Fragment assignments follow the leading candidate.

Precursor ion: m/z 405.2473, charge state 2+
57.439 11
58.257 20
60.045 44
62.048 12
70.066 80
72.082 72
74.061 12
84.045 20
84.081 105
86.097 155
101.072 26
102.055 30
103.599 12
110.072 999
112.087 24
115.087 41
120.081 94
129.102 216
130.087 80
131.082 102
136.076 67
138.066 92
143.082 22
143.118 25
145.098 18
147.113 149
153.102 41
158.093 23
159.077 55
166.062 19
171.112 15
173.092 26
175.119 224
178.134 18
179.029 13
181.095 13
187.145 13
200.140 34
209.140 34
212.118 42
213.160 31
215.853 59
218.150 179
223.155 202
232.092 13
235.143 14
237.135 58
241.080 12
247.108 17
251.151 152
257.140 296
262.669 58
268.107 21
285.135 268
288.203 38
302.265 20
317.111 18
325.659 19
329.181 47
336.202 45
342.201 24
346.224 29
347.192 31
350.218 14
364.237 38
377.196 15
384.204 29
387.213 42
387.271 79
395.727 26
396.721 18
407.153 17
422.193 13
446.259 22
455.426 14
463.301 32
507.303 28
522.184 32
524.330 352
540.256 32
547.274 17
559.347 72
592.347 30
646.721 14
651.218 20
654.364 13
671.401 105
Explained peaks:
| m/z | ion |
|---|---|
| 72.082 | imm. V |
| 84.045 | imm. E-H2O |
| 84.081 | imm. K-NH3 |
| 86.097 | imm. L/I |
| 102.055 | imm. E |
| 110.072 | imm. H |
| 129.102 | y1-H2O |
| 130.087 | y1-NH3 |
| 147.113 | y1 |
| 200.140 | y2-H2O |
| 218.150 | y2 |
| 223.155 | a2 |
| 251.151 | b2 |
| 329.181 | y3-H2O |
| 342.201 | LVE internal |
| 346.224 | b3-H2O |
| 347.192 | y3 |
| 364.237 | b3 |
| 446.259 | y4 |
| 463.301 | b4 |
| 559.347 | y5 |
| 592.347 | b5 |
Interpretation: HILVEAK - 0.99
Elemental formula: C37H64N10O10; Theoretical neutral mass: 808.4807 Da; Cleavages seen: 5 of 6; Stretches of unproven order: H1-I2

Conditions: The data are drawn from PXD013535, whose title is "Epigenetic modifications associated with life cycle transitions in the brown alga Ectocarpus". Sample origin: Ectocarpus siliculosus. The proteins had been digested by trypsin. Mass spectrometer Q Exactive HF-X, fragmentation HCD.